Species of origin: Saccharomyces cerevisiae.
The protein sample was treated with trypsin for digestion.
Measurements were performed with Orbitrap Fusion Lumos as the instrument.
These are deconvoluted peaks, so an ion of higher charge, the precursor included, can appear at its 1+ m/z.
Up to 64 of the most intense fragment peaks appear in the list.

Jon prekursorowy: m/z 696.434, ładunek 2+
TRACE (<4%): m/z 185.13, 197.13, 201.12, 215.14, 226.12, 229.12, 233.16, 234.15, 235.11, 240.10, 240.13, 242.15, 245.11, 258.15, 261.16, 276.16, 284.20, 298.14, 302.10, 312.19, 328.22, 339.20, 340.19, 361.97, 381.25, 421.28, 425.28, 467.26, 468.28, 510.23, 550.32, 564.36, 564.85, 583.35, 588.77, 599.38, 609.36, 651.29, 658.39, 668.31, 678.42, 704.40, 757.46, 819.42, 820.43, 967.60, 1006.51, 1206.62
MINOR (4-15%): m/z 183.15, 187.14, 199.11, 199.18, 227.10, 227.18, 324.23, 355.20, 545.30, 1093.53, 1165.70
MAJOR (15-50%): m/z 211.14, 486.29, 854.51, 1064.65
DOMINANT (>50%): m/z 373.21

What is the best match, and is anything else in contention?
IITPIPVLPSSVR (firm)

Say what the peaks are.
545.30: y5; 658.39: y6; 757.46: y7; 854.51: y8; 967.60: y9; 1064.65: y10; 1165.70: y11; 583.35: y11^2; 227.18: b2; 328.22: b3; 425.28: b4; 199.18: a2; 312.19: ITP internal

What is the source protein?
Uncharacterized protein YOL036W (YOL036W, Q08206), residues 287 to 299.

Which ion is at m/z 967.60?
m/z 967.60 is y9: the last 9 residues (IPVLPSSVR), charge 1+.

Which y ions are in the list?
y5, y6, y7, y8, y9, y10 and y11.